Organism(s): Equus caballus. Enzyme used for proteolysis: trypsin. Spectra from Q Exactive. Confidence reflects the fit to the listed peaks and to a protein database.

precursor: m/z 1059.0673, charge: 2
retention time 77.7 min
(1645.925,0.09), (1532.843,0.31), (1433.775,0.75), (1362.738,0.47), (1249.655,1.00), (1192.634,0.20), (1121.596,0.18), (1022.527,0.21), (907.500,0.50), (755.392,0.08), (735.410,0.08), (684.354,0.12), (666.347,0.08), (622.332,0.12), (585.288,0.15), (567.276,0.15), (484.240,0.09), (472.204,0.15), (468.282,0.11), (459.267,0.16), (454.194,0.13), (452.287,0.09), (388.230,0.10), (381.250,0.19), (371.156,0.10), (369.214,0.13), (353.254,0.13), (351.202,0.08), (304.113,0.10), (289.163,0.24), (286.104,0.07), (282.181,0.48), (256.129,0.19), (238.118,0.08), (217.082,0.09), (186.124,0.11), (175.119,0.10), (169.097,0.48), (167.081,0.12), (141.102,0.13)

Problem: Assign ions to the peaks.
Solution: [(141.10, "int PA-CO"), (169.10, "int PA"), (175.12, "y1"), (217.08, "b2"), (238.12, "int SPA-H2O"), (256.13, "int SPA"), (282.18, "int PAL"), (286.10, "b3-H2O"), (289.16, "y3"), (304.11, "b3"), (369.21, "int SPAL"), (371.16, "int DSPA"), (381.25, "int PALV"), (388.23, "y4"), (452.29, "int PALVA"), (454.19, "b5-H2O"), (459.27, "y5"), (472.20, "b5"), (567.28, "b6-H2O"), (585.29, "b6"), (622.33, "y6"), (666.35, "b7-H2O"), (684.35, "b7"), (735.41, "y7"), (755.39, "b8"), (907.50, "y9"), (1022.53, "y10"), (1121.60, "y11"), (1192.63, "y12"), (1249.66, "y13"), (1362.74, "y14"), (1433.78, "y15"), (1532.84, "y16"), (1645.93, "y17")]

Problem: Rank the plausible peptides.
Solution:
#1 TDSPALVALGAVDTALYAVGGR (confident, 99%)